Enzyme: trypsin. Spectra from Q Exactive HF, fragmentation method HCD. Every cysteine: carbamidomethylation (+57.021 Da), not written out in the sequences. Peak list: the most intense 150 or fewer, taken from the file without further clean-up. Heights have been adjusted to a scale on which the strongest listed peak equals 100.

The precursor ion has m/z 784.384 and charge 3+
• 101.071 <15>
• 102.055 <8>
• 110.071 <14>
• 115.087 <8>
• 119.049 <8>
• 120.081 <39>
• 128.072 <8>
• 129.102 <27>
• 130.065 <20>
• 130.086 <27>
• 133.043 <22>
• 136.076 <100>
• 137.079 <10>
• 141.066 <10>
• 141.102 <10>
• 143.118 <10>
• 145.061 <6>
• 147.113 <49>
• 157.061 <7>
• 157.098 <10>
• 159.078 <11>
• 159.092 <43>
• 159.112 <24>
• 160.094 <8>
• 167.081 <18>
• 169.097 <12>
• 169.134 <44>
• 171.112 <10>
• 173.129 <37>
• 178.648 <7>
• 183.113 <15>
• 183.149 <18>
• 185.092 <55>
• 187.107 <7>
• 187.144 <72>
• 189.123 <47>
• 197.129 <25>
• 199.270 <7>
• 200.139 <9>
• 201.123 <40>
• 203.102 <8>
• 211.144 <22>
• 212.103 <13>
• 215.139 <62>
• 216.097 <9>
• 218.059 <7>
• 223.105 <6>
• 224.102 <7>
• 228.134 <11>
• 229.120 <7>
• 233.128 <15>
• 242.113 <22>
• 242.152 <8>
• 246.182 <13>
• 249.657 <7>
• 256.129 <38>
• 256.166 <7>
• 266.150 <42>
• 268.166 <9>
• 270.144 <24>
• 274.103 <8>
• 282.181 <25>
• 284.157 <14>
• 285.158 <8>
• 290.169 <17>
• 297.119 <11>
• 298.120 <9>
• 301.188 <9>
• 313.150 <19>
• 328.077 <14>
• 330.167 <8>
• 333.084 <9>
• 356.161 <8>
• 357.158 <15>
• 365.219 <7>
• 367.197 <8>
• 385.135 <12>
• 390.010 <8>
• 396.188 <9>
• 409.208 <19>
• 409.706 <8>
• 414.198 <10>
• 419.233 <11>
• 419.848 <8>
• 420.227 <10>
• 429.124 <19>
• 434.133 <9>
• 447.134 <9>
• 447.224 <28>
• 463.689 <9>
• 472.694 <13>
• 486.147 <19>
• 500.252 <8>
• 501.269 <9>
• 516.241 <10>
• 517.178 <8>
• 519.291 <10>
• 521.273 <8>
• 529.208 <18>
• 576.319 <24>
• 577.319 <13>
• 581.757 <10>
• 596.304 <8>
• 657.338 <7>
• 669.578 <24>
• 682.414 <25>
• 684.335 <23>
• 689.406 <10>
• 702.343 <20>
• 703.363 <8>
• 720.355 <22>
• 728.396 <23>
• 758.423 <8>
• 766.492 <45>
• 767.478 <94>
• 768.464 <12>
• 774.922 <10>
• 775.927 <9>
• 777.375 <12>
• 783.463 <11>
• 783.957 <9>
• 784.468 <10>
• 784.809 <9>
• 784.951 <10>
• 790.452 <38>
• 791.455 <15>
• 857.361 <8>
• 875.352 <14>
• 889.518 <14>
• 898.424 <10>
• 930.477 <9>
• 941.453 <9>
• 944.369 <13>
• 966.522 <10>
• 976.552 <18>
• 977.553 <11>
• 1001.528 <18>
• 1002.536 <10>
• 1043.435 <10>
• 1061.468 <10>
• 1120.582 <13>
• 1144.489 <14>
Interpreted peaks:
  189.123 y2 +LG
  290.169 y3 +T
  203.102 b2 +TT
  720.355 b7
  1001.528 b10 +PLA
  171.112 y2-H2O
  703.363 y8-H2O
  185.092 b2-H2O
  256.129 b3-H2O
  702.343 b7-H2O
  133.043 imm. C(cam)
  136.076 imm. Y
  137.079 imm. Y iso1
  1002.536 b10 iso1
Hits:
  TTAPSVYPLAPVCGDTTGSSVTLG (confidence 0.60)
  something unlisted (confidence 0.40)
Precursor neutral mass: 2350.130 Da